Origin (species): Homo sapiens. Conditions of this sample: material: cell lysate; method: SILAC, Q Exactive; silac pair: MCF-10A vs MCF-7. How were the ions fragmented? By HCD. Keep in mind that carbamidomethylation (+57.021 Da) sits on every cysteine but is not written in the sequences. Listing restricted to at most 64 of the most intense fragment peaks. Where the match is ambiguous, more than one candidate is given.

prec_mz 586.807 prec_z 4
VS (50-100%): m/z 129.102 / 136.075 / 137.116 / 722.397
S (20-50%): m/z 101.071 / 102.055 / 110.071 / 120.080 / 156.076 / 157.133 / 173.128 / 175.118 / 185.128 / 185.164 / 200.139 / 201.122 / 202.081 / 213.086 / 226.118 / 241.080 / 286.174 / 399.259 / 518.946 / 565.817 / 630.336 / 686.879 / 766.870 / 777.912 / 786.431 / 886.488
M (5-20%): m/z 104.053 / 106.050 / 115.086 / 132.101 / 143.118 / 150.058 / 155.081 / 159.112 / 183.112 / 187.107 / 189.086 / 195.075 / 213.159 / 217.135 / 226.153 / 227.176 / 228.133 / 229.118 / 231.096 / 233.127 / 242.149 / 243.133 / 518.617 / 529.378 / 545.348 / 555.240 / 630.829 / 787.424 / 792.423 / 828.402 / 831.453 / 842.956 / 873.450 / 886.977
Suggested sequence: EESNLSLQALESRQDDILKR
Posterior probability: 0.90
Modifications: none
Elemental formula: C97H166N30O37
Calculated mass: 2343.2030 Da
Peak labels:
  101.071 imm Q
  102.055 a1
  175.118 y1
  200.139 y3-NH3^2
  231.096 a2
  241.080 b2-H2O
  529.378 y4
  555.240 b5-H2O
  565.817 y9^2
  630.336 y10^2
  686.879 y11^2
  722.397 y12^2
  777.912 y13-NH3^2
  786.431 y13^2
  842.956 y14^2
  886.488 y15^2